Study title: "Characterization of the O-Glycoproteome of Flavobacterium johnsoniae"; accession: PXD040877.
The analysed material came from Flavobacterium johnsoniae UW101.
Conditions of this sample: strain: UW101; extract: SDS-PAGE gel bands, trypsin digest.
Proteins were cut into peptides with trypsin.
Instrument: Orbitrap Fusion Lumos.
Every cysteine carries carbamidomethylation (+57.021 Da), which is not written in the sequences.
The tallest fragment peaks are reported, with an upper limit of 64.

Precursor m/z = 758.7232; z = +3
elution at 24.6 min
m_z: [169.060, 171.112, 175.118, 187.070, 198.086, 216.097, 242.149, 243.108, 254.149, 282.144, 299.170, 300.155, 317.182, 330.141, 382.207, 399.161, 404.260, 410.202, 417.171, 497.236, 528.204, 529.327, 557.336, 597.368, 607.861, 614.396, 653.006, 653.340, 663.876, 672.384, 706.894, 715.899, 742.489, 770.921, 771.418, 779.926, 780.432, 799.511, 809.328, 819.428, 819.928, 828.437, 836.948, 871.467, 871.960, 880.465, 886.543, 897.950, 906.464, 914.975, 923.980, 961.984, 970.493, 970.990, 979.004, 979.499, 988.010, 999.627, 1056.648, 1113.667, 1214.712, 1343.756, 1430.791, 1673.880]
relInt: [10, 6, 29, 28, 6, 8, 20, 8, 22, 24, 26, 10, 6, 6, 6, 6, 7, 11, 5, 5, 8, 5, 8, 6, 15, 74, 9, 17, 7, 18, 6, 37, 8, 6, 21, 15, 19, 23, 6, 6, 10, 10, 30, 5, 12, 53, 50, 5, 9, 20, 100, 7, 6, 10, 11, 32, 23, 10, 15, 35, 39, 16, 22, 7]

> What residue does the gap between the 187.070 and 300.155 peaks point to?
The two peaks differ by 113.085; this matches leucine or isoleucine (L/I), residue mass 113.084.

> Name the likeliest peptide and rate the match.
EGLQSSNQSETGGLSGKPLTKR
Certainty: high, 99%

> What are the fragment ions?
923.980 [y18^2+]; 614.396 [y5]; 880.465 [y17^2+]; 886.543 [y8]; 1214.712 [y12]; 715.899 [y14^2+]; 1113.667 [y11]; 979.499 [y19-17^2+]; 836.948 [y16^2+]; 175.118 [y1]; 187.070 [b2]; 299.170 [int GLQ]; 282.144 [b3-18]; 988.010 [y19^2+]; 799.511 [y7]; 1430.791 [y14]; 771.418 [y15-17^2+]; 914.975 [y18-18^2+]; 242.149 [int LQ]; 780.432 [y15^2+ M+1]; 672.384 [y13^2+]; 1343.756 [y13]; 779.926 [y15^2+]; 1056.648 [y10]; 607.861 [y12^2+]; 410.202 [b4-18]; 979.004 [y19-18^2+]; 999.627 [y9]; 169.060 [b2-18]; 828.437 [y16-17^2+]; 300.155 [b3]; 216.097 [int QS]; 557.336 [y11^2+]; 742.489 [y6]; 243.108 [int NQ]; 404.260 [y3]; 597.368 [y5-17]; 330.141 [int SNQ]; 198.086 [int QS-18]; 770.921 [y15-18^2+]; 171.112 [int GL]; 706.894 [y14-18^2+]; 497.236 [b5-18]; 417.171 [int QSSN]; 871.467 [y17-18^2+]

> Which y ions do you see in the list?
y1, y3, y5, y6, y7, y8, y9, y10, y11, y12, y13, y14, y15, y16, y17, y18 and y19.

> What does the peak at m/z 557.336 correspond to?
The m/z 557.336 peak is y11^2+, meaning the last 11 residues (GGLSGKPLTKR), charge 2+.